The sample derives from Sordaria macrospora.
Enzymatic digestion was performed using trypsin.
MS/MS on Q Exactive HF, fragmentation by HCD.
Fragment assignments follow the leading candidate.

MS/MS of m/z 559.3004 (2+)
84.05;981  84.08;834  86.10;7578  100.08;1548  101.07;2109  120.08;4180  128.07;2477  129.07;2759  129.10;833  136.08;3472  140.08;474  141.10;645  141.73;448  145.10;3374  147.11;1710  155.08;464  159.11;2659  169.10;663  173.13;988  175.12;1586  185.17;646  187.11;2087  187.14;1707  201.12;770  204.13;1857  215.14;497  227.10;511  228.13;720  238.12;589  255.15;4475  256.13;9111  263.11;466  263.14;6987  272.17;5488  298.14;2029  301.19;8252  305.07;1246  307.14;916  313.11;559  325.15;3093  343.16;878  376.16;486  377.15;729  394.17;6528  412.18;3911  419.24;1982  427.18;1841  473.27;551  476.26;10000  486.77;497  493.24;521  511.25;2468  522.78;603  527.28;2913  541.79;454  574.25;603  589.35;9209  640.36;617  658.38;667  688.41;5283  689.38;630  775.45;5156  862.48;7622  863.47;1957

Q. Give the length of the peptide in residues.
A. 10 residues.

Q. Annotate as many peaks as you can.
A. 84.05 is imm. Q-NH3; 86.10 is imm. L/I; 100.08 is a_1; 101.07 is imm. Q; 120.08 is imm. F; 128.07 is b_1; 159.11 is internal SV-CO; 169.10 is internal SV-H2O; 175.12 is y_1; 187.11 is internal SV; 228.13 is a_2; 238.12 is b_2-H2O; 255.15 is y_2-NH3; 256.13 is b_2; 272.17 is y_2; 325.15 is b_3-H2O; 343.16 is b_3; 412.18 is b_4-H2O; 419.24 is y_3; 476.26 is y_4; 486.77 is y_9-H2O++; 511.25 is b_5-H2O; 589.35 is y_5; 688.41 is y_6; 775.45 is y_7; 862.48 is y_8

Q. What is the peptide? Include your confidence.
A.
1) (+27.99)-VQSSVLGFPR	very likely

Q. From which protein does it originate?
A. 5-methyltetrahydropteroyltriglutamate--homocysteine S-methyltransferase (SMACR_05345, A0A8S8ZWH3), residues 2 to 11.

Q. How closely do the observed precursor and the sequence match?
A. Computed m/z 559.3037, giving -5.8 ppm error.